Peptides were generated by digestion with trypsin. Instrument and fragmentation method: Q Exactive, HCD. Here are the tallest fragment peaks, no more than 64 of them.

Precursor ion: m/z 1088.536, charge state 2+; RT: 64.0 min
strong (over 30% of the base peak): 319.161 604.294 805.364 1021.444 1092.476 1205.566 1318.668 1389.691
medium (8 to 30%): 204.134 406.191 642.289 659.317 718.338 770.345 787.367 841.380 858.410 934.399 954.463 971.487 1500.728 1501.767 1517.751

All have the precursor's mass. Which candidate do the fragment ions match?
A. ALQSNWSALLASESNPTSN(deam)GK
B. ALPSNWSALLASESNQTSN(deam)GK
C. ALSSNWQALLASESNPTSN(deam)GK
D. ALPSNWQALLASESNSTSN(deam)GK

C, namely ALSSNWQALLASESNPTSN(deam)GK.

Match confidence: 90%
Peak identities:
204.134 → y2
319.161 → y3
406.191 → y4
604.294 → y6
718.338 → y7
805.364 → y8
934.399 → y9
1021.444 → y10
1092.476 → y11
1205.566 → y12
1318.668 → y13
1389.691 → y14
1517.751 → y15
659.317 → b6
787.367 → b7
858.410 → b8
971.487 → b9
1500.728 → y15-NH3
642.289 → b6-NH3
770.345 → b7-NH3
841.380 → b8-NH3
954.463 → b9-NH3